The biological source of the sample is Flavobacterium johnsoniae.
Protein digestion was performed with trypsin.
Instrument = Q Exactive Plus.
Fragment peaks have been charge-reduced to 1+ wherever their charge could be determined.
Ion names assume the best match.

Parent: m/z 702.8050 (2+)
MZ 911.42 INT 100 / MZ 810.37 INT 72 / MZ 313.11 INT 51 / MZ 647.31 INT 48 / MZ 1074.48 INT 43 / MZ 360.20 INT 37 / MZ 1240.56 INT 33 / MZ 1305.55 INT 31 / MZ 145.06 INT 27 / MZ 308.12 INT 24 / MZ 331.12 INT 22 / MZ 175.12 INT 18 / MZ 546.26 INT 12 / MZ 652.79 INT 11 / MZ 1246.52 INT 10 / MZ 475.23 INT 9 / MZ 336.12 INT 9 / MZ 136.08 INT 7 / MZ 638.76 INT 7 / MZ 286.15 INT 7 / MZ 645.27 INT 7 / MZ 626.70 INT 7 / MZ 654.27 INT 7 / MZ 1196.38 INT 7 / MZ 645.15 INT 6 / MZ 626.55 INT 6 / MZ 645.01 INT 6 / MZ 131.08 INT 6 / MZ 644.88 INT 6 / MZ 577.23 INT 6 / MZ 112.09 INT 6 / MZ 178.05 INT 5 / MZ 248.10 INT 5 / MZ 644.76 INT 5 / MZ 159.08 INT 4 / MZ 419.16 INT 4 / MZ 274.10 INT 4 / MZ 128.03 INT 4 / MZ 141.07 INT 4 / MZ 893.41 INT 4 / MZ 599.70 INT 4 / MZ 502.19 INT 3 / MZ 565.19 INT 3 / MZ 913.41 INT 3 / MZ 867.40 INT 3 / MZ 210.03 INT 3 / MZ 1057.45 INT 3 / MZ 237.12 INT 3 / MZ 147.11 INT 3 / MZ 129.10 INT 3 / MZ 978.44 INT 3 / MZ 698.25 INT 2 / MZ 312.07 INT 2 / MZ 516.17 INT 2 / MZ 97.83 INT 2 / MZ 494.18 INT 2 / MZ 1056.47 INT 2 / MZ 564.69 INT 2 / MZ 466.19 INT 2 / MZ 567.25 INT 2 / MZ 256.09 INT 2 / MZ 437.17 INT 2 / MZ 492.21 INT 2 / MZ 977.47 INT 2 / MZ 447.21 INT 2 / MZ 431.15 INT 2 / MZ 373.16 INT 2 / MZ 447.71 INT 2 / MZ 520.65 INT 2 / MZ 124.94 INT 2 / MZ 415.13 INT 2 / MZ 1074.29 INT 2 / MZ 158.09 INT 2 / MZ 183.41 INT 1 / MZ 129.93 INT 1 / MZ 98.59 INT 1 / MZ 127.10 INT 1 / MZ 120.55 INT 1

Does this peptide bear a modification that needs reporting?
Yes, the peptide bears carbamidomethylation on D3.

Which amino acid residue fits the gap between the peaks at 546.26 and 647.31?
Here the gap is 101.05, a match for threonine (T) with its residue mass of 101.05.

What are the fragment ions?
y1+	175.12
y3+	360.20
y4+	475.23
y5+	546.26
y6+	647.31
y7+	810.37
y8+	911.42
y9+	1074.48
b2+	159.08
b3+	331.12
y1-NH3+	158.09
y2-NH3+	286.15
y8-H2O+	893.41
y8-H2O++	447.21
y9-H2O+	1056.47
y9-NH3+	1057.45
b2-H2O+	141.07
b3-H2O+	313.11
b5-H2O+	577.23
a2+	131.08
int(TD(+57.02)-H2O)	256.09
int(TD(+57.02))	274.10
int(D(+57.02)Y-CO)	308.12
int(D(+57.02)Y)	336.12
imm. R-NH3	112.09
imm. Y	136.08

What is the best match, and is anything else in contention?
{"GTD(+57.02)YTYTADGQR": 0.90}

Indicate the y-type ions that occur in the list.
y1, y3, y4, y5, y6, y7, y8 and y9.

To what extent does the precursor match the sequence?
From the calculated m/z, 702.8049, an error of +0.1 ppm follows.

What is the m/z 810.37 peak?
Assignment for m/z 810.37: y7+, i.e. the last 7 residues (YTADGQR), charge 1+.

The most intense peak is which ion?
At m/z 911.42: y8+, corresponding to the last 8 residues (TYTADGQR), charge 1+.